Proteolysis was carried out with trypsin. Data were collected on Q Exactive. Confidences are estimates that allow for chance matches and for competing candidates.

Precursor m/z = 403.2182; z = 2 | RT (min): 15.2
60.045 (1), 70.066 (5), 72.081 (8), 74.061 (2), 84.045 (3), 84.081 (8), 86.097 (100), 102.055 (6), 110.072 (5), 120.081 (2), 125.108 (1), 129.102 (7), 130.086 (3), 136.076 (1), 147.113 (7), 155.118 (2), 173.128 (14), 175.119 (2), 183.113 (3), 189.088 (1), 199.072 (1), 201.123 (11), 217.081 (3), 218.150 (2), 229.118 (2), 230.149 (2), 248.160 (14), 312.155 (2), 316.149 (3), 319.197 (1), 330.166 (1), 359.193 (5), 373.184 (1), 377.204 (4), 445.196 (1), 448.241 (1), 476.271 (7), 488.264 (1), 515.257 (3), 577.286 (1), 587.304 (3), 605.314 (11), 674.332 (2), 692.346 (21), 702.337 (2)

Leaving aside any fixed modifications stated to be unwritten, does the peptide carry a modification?
No, none to report.

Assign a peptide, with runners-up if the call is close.
LSEVETK (high)

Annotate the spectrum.
147.11 y1
248.16 y2
377.20 y3
476.27 y4
605.31 y5
692.35 y6
201.12 b2
330.17 b3
129.10 y1-18
130.09 y1-17
230.15 y2-18
359.19 y3-18
587.30 y5-18
674.33 y6-18
183.11 b2-18
312.16 b3-18
173.13 a2
189.09 internal SE-28
199.07 internal SE-18
217.08 internal SE
229.12 internal EV
316.15 internal SEV
445.20 internal SEVE
60.05 immonium S
72.08 immonium V
74.06 immonium T
84.05 immonium E-18
84.08 immonium K-17
86.10 immonium L/I
102.06 immonium E

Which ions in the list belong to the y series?
y1, y2, y3, y4, y5 and y6.

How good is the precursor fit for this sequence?
The calculated m/z equals 403.2187; accordingly, the error equals -1.3 ppm.

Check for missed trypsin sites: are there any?
There are none.

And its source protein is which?
DGQHR domain-containing protein (F7D13_14815, A0ABX6EMS7, Methylocystis rosea), residues 189 to 195; the same sequence is also encoded elsewhere (other genes: 1).